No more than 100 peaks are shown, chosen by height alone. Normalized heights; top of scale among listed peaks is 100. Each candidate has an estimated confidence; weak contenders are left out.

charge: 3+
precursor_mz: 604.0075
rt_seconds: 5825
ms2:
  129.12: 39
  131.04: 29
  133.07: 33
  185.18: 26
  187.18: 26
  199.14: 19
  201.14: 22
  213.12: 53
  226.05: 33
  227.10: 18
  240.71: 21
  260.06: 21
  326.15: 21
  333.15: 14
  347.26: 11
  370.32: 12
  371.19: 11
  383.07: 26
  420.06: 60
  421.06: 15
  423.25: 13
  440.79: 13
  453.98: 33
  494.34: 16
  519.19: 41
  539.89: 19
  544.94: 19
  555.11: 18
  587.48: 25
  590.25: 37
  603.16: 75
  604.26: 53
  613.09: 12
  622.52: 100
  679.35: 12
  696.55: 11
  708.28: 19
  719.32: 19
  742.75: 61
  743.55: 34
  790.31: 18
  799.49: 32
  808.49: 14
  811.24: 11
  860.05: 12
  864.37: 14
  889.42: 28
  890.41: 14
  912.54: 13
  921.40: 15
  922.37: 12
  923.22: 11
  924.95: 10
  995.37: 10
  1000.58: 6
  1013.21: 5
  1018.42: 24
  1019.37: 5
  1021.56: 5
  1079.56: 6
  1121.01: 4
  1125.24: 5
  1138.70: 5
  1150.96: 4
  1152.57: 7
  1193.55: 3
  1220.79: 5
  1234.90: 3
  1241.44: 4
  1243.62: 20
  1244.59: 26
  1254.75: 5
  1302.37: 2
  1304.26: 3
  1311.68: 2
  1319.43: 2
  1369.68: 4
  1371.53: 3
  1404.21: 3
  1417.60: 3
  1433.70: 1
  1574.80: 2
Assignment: (+42.01)-AVIGALPKEVAEAVSASR
Confidence: 0.99
Elemental formula: C79H136N22O26
Precursor mass error: +0.6 ppm
Share of listed intensity explained: 42%
Explained peaks: y3 333.15; y4 420.06; y5 519.19; y5^2 260.06; y6 590.25; y7 719.32; y8 790.31; y9 889.42; y10 1018.42; y12 1243.62; y12^2 622.52; y13^2 679.35; y15^2 742.75; y16^2 799.49; b2 213.12; b3 326.15; b9 921.40; b12 1220.79; b4 or y11^3 383.07; y4 iso1 421.06; y9 iso1 890.41; y10 iso1 1019.37

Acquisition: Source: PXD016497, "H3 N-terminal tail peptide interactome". The biological material was derived from Xenopus laevis. Experimental condition: material: egg extract; extract: biotinylated H3.3 N-terminal tail peptide pull-down, streptavidin beads. For digestion, trypsin was used. MS instrument: Orbitrap Fusion | fragmentation: HCD. Fragment masses are of low resolution, good to about 0.5 m/z.